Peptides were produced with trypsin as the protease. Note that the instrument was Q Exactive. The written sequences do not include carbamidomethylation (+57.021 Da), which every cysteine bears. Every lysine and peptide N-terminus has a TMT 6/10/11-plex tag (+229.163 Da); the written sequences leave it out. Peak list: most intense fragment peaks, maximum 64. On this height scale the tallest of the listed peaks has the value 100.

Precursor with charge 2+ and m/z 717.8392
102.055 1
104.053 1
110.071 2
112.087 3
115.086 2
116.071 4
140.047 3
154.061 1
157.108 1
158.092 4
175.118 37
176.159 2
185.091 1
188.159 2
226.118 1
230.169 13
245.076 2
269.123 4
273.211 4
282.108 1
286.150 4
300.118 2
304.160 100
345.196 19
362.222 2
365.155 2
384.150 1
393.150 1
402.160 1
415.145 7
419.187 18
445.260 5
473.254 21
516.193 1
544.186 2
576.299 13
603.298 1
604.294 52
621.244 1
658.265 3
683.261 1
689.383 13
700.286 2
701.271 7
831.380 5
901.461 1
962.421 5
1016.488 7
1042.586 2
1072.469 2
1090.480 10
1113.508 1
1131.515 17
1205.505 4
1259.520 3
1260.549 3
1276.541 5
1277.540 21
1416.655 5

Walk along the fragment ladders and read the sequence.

Neutral precursor mass: 1433.664 Da, from m/z 717.8392 at charge 2+.

Starting from water plus a proton (19.018), the y series reads from the C-terminus:
y1 175.118: +156.100 = R
y2 304.160: +129.042 = E
y3 419.187: +115.027 = D
y5 621.244: +202.057 = a gap (could be D + S, in either order)
y7 831.380: +210.136 = a gap (could be L/I + P, in either order)
y8 962.421: +131.041 = M
y9 1090.480: +128.059 = Q
Taking the last y ion from MH+ leaves 344.19 = D with the terminal +229.16

The b series goes from the N-terminus, and its starting value is a proton (1.007):
b1 345.196: +344.189 = D with the terminal +229.16
b2 473.254: +128.058 = Q
b3 604.294: +131.040 = M
b ion 901.461: +297.167 = an open gap
b ion 1016.488: +115.027 = D
b ion 1131.515: +115.027 = D
b ion 1260.549: +129.034 = E
Going from the last b ion to the whole peptide (MH+ minus water): 156.11 = R

Given the precursor mass, the b ion at 901.461 and the y ion at 621.244 break bonds that are 87.03 apart: S

Combined: DQM[210.136]SDDER. These steps give only the mass of each gap.

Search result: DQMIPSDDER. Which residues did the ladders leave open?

210.136: IP, 210.137 by calculation
The whole peptide comes to 1433.666 Da, against 1433.664 measured.

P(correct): 0.99
Fragment ions: imm E = 102.055, imm M = 104.053, imm R-NH3 = 112.087, y1-H2O = 157.108, y1-NH3 = 158.092, y1 = 175.118, int(PS) = 185.091, tag ion = 230.169, int(DE) = 245.076, int(PSD-H2O) = 282.108, y2-H2O = 286.150, int(PSD) = 300.118, y2 = 304.160, b1 = 345.196, y3-NH3 = 402.160, int(PSDD) = 415.145, y3 = 419.187, a2 = 445.260, b2 = 473.254, int(PSDDE) = 544.186, a3 = 576.299, b3 = 604.294, y5 = 621.244, y6-H2O = 700.286, y6-NH3 = 701.271, y7 = 831.380, b6 = 901.461, y8 = 962.421, b7 = 1016.488, y9-H2O = 1072.469, y9 = 1090.480, b8-H2O = 1113.508, b8 = 1131.515, b9 = 1260.549